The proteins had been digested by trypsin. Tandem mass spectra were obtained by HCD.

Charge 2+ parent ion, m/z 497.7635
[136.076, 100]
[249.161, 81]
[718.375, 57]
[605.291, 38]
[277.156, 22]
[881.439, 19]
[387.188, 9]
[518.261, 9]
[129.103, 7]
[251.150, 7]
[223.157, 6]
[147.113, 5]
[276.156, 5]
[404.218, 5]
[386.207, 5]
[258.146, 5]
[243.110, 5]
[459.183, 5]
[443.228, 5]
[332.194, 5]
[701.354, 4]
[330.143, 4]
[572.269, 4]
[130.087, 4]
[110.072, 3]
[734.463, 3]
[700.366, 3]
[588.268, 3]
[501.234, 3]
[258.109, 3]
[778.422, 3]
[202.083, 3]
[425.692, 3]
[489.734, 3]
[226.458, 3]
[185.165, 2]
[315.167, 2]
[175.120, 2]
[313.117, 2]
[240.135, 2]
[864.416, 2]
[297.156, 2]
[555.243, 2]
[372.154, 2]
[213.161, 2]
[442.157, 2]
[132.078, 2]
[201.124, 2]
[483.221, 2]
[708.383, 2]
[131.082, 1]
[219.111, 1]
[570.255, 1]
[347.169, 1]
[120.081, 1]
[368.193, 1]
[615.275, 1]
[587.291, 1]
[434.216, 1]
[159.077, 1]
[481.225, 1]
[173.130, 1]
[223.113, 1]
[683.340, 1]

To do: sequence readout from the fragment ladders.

A precursor at m/z 497.7635 with charge 2+ means a neutral mass of 993.512 Da.

Take water plus a proton (19.018) as the start and read the y series from the C-terminus:
y1 147.113: +128.095 = K
y2 276.156: +129.043 = E
y3 404.218: +128.062 = Q
y4 518.261: +114.043 = N
y5 605.291: +87.030 = S
y6 718.375: +113.084 = L/I
y7 881.439: +163.064 = Y
From the last y ion to the intact peptide (MH+): 113.08 = L/I

The match is LYLSNQEK (calculated mass 993.513 Da). Note that the steps do not separate L from I.

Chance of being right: 99%
Fragment annotation:
m/z 147.113: y1
m/z 276.156: y2
m/z 404.218: y3
m/z 518.261: y4
m/z 605.291: y5
m/z 718.375: y6
m/z 881.439: y7
m/z 277.156: b2
m/z 129.103: y1-H2O
m/z 130.087: y1-NH3
m/z 258.146: y2-H2O
m/z 386.207: y3-H2O
m/z 387.188: y3-NH3
m/z 501.234: y4-NH3
m/z 588.268: y5-NH3
m/z 700.366: y6-H2O
m/z 864.416: y7-NH3
m/z 249.161: a2
m/z 173.130: internal-LS-CO
m/z 201.124: internal-LS
m/z 202.083: internal-SN
m/z 243.110: internal-NQ
m/z 258.109: internal-QE
m/z 297.156: internal-LSN-H2O
m/z 315.167: internal-LSN
m/z 330.143: internal-SNQ
m/z 372.154: internal-NQE
m/z 443.228: internal-LSNQ
m/z 459.183: internal-SNQE
m/z 136.076: immonium Y